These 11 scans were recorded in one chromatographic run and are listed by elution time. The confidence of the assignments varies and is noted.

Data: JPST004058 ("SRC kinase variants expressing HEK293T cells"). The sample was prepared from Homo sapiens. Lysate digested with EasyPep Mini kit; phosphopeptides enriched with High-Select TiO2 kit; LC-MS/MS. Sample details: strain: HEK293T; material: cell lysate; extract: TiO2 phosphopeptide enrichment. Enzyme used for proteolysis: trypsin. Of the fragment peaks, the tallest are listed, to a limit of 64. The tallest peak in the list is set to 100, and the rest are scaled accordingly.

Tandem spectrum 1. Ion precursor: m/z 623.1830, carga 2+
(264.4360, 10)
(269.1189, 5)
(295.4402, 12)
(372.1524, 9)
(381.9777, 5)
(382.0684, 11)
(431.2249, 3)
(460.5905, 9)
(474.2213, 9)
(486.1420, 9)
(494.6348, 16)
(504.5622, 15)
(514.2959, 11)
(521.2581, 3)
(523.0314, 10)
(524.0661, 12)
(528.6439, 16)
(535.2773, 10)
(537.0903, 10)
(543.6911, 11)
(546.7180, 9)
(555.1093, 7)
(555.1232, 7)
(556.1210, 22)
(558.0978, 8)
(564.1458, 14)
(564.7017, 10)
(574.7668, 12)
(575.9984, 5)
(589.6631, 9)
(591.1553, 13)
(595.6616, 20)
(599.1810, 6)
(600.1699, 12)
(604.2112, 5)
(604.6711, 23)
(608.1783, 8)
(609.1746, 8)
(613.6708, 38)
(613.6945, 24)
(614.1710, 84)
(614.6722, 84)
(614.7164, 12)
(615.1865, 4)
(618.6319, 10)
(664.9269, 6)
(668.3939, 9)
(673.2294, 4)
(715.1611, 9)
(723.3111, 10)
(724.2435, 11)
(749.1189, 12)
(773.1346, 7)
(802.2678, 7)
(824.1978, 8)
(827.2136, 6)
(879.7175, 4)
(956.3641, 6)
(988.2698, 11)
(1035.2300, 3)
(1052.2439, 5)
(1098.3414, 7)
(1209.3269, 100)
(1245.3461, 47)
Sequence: EQNY(ph)C(cam)ES(ph)R 80%
Fragment ions:
  988.2698 y6
  494.6348 y6^2
  372.1524 b3 +EQN
  615.1865 b4 +Y(ph)
  614.1710 parent-H2O^2
  614.6722 parent-NH3^2
  486.1420 internal QNY(ph)

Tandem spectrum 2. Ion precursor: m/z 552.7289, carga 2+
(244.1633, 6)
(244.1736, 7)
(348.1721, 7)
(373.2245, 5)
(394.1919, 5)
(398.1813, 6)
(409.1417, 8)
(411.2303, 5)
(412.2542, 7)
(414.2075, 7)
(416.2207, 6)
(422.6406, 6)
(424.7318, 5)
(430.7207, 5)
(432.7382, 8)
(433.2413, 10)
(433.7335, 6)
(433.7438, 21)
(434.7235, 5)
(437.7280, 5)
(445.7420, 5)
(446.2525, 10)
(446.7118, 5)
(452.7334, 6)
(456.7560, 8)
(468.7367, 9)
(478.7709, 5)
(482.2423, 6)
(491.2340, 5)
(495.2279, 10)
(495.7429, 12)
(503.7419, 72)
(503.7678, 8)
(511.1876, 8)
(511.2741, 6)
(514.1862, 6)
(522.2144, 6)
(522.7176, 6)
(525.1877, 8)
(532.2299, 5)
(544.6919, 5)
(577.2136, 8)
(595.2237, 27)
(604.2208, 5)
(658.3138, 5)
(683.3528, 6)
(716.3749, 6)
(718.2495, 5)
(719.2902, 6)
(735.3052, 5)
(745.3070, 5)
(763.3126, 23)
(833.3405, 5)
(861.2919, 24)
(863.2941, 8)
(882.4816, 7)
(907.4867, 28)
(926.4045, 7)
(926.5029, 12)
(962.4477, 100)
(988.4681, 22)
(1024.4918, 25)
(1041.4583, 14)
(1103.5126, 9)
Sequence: S(ph)RSTT(ph)PAPK 40%; or SRS(ph)TT(ph)PAPK 20%; or SRST(ph)T(ph)PAPK 20%
Too few site-determining ions to place the modification firmly.
Taxon: Homo sapiens
Fragment ions, taking the likeliest candidate:
  244.1633 y2 +PK
  412.2542 y4 +PA
  861.2919 b7
  414.2075 b4-H3PO4
  595.2237 b5-H3PO4
  763.3126 b7-H3PO4
  422.6406 b7-NH3^2
  503.7419 parent-H3PO4^2

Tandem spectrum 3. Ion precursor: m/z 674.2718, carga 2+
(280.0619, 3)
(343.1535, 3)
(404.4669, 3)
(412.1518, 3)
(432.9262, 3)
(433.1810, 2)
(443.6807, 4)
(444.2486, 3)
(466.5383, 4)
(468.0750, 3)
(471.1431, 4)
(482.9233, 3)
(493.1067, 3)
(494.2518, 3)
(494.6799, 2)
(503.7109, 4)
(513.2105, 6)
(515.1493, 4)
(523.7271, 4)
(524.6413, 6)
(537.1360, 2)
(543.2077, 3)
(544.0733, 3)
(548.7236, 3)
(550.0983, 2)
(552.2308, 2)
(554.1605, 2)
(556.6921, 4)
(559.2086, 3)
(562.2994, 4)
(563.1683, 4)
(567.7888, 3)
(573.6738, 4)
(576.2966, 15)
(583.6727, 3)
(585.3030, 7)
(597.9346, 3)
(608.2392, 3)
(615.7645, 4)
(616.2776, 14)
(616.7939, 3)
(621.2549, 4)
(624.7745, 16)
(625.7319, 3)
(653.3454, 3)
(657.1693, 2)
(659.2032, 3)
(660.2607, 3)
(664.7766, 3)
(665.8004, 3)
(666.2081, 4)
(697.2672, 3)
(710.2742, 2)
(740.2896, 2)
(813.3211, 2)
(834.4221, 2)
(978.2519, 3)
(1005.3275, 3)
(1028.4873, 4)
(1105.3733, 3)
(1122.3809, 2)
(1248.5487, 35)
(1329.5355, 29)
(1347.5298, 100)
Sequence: KPQS(ph)SST(ph)EPAR 25%; or KPQS(ph)SS(ph)TEPAR 20%; or KPQSS(ph)S(ph)TEPAR 20%; or KPQSS(ph)ST(ph)EPAR 20%
Too few site-determining ions to place the modification firmly.
Taxon: Homo sapiens
Fragment ions, taking the likeliest candidate:
  740.2896 y6
  1122.3809 y9 +QS(ph)S
  608.2392 b5
  1005.3275 b8 +ST(ph)E
  1105.3733 y9-NH3
  1347.5298 parent

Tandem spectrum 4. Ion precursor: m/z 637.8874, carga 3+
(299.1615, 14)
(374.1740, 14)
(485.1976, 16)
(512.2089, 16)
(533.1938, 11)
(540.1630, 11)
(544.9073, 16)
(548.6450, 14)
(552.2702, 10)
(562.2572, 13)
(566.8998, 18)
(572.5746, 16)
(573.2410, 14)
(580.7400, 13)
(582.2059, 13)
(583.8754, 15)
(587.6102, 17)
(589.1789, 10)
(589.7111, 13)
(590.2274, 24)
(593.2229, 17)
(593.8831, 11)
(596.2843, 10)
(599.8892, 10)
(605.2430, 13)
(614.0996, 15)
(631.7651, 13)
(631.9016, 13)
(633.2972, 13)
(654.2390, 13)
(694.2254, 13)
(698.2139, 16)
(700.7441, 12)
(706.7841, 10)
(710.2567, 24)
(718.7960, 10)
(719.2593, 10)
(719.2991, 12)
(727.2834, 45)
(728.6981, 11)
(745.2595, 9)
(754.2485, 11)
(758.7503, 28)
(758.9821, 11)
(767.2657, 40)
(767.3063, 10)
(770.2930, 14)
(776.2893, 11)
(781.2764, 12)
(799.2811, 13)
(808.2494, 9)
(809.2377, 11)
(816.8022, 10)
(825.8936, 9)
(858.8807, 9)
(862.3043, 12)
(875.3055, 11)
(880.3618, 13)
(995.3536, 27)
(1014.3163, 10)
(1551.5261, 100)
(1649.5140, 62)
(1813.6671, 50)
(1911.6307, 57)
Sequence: YVDEENS(ph)DGETS(ph)NHR 75%; or YVDEENS(ph)DGET(ph)SNHR 5%
Too few site-determining ions to place the modification firmly.
Taxon: Homo sapiens
Fragment ions, taking the likeliest candidate:
  593.2229 y4
  995.3536 y8
  1649.5140 y13
  596.2843 y5-H3PO4
  862.3043 y7-H2O
  589.7111 y10-H3PO4^2
  654.2390 y11-H3PO4^2
  694.2254 y11-H2O^2
  758.7503 y12-H2O^2
  1551.5261 y13-H3PO4
  1014.3163 b8-H2O
  1911.6307 parent

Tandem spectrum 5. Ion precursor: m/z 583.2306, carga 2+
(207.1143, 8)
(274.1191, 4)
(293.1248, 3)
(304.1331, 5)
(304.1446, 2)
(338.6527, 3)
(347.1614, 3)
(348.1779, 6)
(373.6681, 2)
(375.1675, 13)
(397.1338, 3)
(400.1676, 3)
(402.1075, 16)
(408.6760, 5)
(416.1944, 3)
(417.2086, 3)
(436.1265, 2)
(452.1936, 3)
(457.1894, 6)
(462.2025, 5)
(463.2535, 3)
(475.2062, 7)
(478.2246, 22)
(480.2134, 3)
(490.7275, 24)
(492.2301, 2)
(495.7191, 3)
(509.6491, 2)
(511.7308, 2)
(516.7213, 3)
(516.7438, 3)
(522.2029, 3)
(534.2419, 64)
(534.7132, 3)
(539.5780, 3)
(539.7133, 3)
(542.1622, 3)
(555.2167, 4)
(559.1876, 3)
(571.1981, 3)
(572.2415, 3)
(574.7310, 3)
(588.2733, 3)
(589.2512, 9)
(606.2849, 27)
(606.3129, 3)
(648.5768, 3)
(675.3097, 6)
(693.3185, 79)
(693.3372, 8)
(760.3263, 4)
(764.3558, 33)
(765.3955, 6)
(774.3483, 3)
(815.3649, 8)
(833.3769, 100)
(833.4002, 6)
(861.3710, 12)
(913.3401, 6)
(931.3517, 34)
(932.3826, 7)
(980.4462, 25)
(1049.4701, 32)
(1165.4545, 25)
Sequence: SFS(ph)ASQSTDR 99%
Share of listed intensity explained: 73% | Taxon: Homo sapiens | Order taken from the database: S7-R10
Fragment ions:
  478.2246 y4
  606.2849 y5 +Q
  693.3185 y6 +S
  347.1614 y6^2
  764.3558 y7 +A
  931.3517 y8 +S(ph)
  539.7133 y9^2 +F
  402.1075 b3 +SFS(ph)
  588.2733 y5-H2O
  589.2512 y5-NH3
  675.3097 y6-H2O
  338.6527 y6-NH3^2
  833.3769 y8-H3PO4
  913.3401 y8-H2O
  980.4462 y9-H3PO4
  490.7275 y9-H3PO4^2
  304.1331 b3-H3PO4
  375.1675 b4-H3PO4
  462.2025 b5-H3PO4
  542.1622 b5-H2O
  207.1143 a2
  534.2419 parent-H3PO4^2
  1165.4545 parent

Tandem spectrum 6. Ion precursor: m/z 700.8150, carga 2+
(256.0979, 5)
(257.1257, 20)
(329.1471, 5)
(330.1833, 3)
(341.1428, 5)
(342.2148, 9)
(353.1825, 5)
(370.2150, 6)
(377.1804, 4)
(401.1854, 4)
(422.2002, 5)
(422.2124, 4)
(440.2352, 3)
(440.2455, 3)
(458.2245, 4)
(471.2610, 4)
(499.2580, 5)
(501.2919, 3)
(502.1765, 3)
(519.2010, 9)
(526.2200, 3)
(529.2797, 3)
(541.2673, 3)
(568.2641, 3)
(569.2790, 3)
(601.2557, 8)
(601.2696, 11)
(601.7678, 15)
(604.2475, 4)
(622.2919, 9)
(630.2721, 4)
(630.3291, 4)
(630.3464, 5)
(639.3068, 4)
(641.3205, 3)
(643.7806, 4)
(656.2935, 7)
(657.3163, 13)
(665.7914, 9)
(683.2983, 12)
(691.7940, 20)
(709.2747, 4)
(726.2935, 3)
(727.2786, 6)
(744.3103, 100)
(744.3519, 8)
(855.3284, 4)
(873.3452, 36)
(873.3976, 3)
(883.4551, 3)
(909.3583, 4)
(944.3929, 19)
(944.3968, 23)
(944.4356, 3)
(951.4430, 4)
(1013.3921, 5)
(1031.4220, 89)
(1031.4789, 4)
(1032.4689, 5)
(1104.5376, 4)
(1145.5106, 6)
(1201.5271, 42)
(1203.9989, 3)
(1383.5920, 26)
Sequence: AQGISAEPQTY(ph)R 99%
Share of listed intensity explained: 60% | Taxon: Homo sapiens | Order taken from the database: A1-Q2, P8-Q9, T10-R12
Fragment ions:
  519.2010 y3 +TY(ph)R
  744.3103 y5 +PQ
  873.3452 y6 +E
  944.3929 y7 +A
  1031.4220 y8 +S
  1201.5271 y10 +GI
  601.2696 y10^2
  257.1257 b3 +AQG
  370.2150 b4 +I
  657.3163 b7 +SAE
  502.1765 y3-NH3
  726.2935 y5-H2O
  727.2786 y5-NH3
  656.2935 y11-H2O^2
  353.1825 b4-NH3
  639.3068 b7-H2O
  342.2148 a4
  601.7678 y10^2 iso1

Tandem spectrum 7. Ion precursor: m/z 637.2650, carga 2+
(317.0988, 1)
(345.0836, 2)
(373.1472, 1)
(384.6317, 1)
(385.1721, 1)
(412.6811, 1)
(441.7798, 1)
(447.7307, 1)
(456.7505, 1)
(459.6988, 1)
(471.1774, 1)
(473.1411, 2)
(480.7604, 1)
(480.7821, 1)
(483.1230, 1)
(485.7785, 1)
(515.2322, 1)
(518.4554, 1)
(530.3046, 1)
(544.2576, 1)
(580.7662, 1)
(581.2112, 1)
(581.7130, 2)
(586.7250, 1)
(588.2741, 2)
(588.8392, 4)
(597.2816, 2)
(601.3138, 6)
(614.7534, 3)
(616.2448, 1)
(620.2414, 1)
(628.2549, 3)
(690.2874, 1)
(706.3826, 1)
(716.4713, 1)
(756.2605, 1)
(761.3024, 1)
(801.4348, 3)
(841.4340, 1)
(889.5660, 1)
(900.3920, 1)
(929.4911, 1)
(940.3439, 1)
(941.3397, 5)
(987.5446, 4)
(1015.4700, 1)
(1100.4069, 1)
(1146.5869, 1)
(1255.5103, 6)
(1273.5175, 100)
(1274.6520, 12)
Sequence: Y(ph)RLY(ph)GQWK 90%
Share of listed intensity explained: 58% | Taxon: Homo sapiens | Order taken from the database: Y1-L3, G5-Q6, W7-K8
Fragment ions:
  761.3024 y5
  756.2605 b4
  941.3397 b6 +GQ
  471.1774 b6^2
  588.2741 parent-H3PO4^2
  628.2549 parent-H2O^2
  1273.5175 parent

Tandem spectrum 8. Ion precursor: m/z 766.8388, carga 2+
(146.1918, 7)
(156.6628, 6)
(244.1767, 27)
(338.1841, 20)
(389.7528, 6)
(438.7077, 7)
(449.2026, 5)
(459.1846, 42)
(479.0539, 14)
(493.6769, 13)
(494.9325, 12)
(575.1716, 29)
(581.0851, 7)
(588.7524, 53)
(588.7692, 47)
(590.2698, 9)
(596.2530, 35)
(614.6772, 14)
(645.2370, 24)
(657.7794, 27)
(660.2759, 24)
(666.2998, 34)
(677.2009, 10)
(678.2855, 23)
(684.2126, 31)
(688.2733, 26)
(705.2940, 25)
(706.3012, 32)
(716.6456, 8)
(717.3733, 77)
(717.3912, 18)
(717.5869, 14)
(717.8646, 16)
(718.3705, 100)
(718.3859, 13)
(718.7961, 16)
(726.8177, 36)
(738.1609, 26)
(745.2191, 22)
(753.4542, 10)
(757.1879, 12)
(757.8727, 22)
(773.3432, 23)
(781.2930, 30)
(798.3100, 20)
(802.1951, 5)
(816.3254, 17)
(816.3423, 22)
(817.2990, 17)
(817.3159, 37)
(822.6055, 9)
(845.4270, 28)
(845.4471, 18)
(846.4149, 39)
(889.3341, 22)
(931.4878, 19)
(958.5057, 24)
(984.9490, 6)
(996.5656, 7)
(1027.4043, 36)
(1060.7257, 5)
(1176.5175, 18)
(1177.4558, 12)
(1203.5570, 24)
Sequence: TTEY(ph)LQPNPAYR 70%; or T(ph)TEYLQPNPAYR 10%; or TT(ph)EYLQPNPAYR 10%
Too few site-determining ions to place the modification firmly.
Taxon: Homo sapiens
Fragment ions, taking the likeliest candidate:
  338.1841 y2 +YR
  717.3733 y6
  845.4270 y7 +Q
  958.5057 y8 +L
  575.1716 b4
  816.3254 b6 +LQ
  1027.4043 b8 +PN
  798.3100 b6-H2O
  717.8646 parent-H3PO4^2

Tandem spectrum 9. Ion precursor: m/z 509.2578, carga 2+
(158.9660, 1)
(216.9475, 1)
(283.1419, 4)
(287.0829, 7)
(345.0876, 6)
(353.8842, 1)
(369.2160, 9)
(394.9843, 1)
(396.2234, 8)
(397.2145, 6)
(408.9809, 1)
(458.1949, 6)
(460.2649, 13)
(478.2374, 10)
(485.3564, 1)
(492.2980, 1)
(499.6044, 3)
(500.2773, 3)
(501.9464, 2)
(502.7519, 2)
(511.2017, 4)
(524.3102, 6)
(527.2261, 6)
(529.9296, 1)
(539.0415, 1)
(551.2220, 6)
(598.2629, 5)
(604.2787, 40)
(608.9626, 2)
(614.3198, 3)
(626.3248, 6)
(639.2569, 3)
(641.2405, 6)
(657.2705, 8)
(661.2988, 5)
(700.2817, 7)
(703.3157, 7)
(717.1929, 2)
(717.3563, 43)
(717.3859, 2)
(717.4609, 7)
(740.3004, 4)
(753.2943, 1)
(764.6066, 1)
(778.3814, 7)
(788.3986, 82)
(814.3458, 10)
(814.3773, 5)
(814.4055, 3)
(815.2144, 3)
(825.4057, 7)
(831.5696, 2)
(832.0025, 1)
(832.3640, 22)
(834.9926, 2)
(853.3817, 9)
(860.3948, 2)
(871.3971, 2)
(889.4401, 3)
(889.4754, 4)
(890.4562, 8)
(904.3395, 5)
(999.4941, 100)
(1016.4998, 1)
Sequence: QTALY(ph)TLK 99%
Share of listed intensity explained: 42% | Taxon: Homo sapiens | Order taken from the database: T6-L7
Fragment ions:
  604.2787 y4
  717.3563 y5 +L
  788.3986 y6 +A
  889.4401 y7 +T
  657.2705 b5
  871.3971 b7 +TL
  283.1419 b3-H2O
  396.2234 b4-H2O
  397.2145 b4-NH3
  639.2569 b5-H2O
  740.3004 b6-H2O
  853.3817 b7-H2O
  460.2649 parent-H3PO4^2
  345.0876 internal Y(ph)T

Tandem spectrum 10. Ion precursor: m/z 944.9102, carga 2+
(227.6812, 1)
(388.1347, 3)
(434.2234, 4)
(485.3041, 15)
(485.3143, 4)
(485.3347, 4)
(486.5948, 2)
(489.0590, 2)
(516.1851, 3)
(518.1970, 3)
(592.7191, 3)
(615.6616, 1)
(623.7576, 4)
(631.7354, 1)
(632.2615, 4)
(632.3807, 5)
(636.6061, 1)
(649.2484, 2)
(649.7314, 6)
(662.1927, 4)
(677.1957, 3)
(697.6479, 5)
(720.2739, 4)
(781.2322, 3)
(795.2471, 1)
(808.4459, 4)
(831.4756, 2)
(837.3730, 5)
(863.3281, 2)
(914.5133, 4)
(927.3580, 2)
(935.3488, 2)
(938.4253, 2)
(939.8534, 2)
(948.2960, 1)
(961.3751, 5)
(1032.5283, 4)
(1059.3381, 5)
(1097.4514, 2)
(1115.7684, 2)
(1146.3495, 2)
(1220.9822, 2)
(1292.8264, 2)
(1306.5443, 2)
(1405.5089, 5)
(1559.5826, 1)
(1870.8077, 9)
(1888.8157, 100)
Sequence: GC(cam)TSQEGGTT(ph)PTFPIQK 40%; or GC(cam)TSQEGGT(ph)TPTFPIQK 30%; or GC(cam)TS(ph)QEGGTTPTFPIQK 10%; or GC(cam)TSQEGGTTPT(ph)FPIQK 5%
Too few site-determining ions to place the modification firmly.
Taxon: Homo sapiens
Fragment ions, taking the likeliest candidate:
  485.3041 y4
  632.3807 y5 +F
  720.2739 b7
  1059.3381 b10 +GTT(ph)
  388.1347 b4-H2O
  516.1851 b5-H2O
  961.3751 b10-H3PO4
  1306.5443 b13-H3PO4
  1888.8157 parent

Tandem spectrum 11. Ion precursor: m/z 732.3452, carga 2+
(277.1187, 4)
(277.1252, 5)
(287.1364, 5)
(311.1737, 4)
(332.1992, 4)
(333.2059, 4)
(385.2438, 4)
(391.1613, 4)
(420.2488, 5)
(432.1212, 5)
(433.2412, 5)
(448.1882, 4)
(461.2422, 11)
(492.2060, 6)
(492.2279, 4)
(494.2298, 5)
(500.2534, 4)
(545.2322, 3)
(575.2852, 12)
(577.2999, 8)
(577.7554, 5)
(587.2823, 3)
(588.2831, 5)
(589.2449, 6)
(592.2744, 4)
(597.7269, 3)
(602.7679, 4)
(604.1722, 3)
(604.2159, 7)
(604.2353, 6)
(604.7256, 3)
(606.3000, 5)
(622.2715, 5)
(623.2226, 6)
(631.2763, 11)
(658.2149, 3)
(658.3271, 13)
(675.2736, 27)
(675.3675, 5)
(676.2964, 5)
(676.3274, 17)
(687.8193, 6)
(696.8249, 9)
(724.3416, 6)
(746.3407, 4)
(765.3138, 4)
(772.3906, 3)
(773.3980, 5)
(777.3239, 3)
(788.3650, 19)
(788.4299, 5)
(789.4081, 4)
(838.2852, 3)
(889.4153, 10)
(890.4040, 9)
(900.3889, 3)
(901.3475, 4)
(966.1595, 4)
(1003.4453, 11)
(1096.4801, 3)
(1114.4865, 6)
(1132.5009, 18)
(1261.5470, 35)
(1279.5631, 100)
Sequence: AIFENTLSTY(ph)PK 90%
Share of listed intensity explained: 63% | Taxon: Homo sapiens | Order taken from the database: S8-K12
Fragment ions:
  675.2736 y5
  788.3650 y6 +L
  889.4153 y7 +T
  1003.4453 y8 +N
  1132.5009 y9 +E
  1279.5631 y10 +F
  696.8249 y11^2 +I
  332.1992 b3 +AIF
  461.2422 b4 +E
  575.2852 b5 +N
  676.3274 b6 +T
  789.4081 b7 +L
  1114.4865 y9-H2O
  1261.5470 y10-H2O
  631.2763 y10-H2O^2
  687.8193 y11-H2O^2
  658.3271 b6-H2O
  772.3906 b7-NH3
  277.1187 internal FE
  391.1613 internal FEN
  432.1212 internal STY(ph)